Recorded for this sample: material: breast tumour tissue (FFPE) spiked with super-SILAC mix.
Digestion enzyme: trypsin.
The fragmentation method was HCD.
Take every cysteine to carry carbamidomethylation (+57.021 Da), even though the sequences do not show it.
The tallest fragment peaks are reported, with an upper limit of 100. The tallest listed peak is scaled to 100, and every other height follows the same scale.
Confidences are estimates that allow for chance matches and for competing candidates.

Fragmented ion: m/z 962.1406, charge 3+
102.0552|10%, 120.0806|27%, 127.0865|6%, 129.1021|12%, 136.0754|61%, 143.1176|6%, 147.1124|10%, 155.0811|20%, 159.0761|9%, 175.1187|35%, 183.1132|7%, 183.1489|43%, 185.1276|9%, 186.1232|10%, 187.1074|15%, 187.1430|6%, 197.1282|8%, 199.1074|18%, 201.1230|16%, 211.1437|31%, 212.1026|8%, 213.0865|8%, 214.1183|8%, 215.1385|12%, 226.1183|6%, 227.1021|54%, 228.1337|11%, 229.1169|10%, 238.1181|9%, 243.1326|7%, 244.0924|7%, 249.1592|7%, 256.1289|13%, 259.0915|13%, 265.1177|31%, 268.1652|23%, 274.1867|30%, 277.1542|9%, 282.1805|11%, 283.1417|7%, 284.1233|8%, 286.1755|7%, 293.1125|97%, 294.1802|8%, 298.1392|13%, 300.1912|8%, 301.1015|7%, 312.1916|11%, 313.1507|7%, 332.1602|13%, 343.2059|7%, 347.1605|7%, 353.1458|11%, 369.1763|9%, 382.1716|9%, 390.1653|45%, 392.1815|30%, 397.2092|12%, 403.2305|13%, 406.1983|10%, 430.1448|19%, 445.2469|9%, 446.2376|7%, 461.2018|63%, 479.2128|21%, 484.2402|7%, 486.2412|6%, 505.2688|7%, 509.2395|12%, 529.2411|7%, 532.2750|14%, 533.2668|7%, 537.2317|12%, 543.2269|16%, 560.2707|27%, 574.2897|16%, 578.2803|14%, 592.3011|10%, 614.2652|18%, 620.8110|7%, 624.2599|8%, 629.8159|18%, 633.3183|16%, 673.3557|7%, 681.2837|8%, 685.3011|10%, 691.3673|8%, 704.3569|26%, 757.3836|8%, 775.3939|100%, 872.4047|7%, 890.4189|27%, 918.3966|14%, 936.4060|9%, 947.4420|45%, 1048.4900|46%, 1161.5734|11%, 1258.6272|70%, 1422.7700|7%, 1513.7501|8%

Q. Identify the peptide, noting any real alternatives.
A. YEVSVIPEYFSGPGTPLTGN(+0.98)AATEEVR (secure, 99%)

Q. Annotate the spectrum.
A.
immonium E	102.0552
immonium F	120.0806
int. GP-CO	127.0865
immonium Y	136.0754
int. GP	155.0811
int. GT	159.0761
y1	175.1187
int. IP-CO	183.1489
int. VS	187.1074
int. LT-CO	187.1430
int. LT-H2O	197.1282
int. TP	199.1074
int. EV-CO	201.1230
int. IP	211.1437
int. GPG	212.1026
int. LT	215.1385
int. PE	227.1021
int. EV	229.1169
int. PGT-H2O	238.1181
int. GN(+0.98)A	244.0924
int. PGT	256.1289
int. EE	259.0915
a2	265.1177
int. VSV-H2O	268.1652
y2	274.1867
int. SVI-H2O	282.1805
int. VSV	286.1755
b2	293.1125
int. TPL-H2O	294.1802
int. SVI	300.1912
int. TPL	312.1916
int. GPGT	313.1507
int. PEY	390.1653
b3	392.1815
y3	403.2305
b4-H2O	461.2018
b4	479.2128
int. PLTGN(+0.98)	484.2402
y4	532.2750
int. PEYF	537.2317
b5-H2O	560.2707
b5	578.2803
y12-H2O^2	620.8110
y12^2	629.8159
y5	633.3183
b6-H2O	673.3557
int. PEYFSG	681.2837
b6	691.3673
y6	704.3569
y15^2	757.3836
y7	775.3939
y8-H2O	872.4047
y8	890.4189
y9	947.4420
y10	1048.4900
y11	1161.5734
y12	1258.6272
y15	1513.7501

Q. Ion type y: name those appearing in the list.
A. y1, y2, y3, y4, y5, y6, y7, y8, y9, y10, y11, y12 and y15.

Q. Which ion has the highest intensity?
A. m/z 775.3939 corresponds to y7, i.e. the last 7 residues (AATEEVR), charge 1+.